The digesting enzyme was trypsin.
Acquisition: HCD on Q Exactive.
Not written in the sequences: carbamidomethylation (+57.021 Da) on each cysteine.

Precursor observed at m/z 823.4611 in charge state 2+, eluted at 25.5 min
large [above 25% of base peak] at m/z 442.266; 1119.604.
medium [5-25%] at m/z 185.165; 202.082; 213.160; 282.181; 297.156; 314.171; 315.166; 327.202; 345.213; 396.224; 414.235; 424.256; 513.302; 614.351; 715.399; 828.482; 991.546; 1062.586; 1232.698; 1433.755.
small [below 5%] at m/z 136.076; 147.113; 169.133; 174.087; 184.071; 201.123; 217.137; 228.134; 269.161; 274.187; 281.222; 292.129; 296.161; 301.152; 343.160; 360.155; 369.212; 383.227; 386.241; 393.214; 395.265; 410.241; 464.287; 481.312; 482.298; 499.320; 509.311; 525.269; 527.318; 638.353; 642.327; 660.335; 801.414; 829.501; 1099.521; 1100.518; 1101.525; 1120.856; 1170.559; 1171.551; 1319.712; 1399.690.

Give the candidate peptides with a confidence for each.
VLNSIGAYLTTAPPTK (confidence 99%)

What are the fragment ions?
immonium Y: 136.076
y1: 147.113
int. NS-CO: 174.087
int. NS-H2O: 184.071
a2: 185.165
int. SI: 201.123
int. NS: 202.082
b2: 213.160
int. LN: 228.134
int. GAY: 292.129
int. PPT: 296.161
int. LNS-H2O: 297.156
int. LNS: 315.166
b3: 327.202
y3: 345.213
a4: 386.241
b4-H2O: 396.224
b4: 414.235
y4-H2O: 424.256
y4: 442.266
a5: 499.320
b5-H2O: 509.311
y5: 513.302
b5: 527.318
y6: 614.351
b7-NH3: 638.353
y7: 715.399
b8-NH3: 801.414
y8: 828.482
y9: 991.546
y10: 1062.586
y11: 1119.604
y12: 1232.698
y13: 1319.712
y14: 1433.755

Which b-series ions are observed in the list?
b2, b3, b4 and b5.

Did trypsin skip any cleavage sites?
It has none.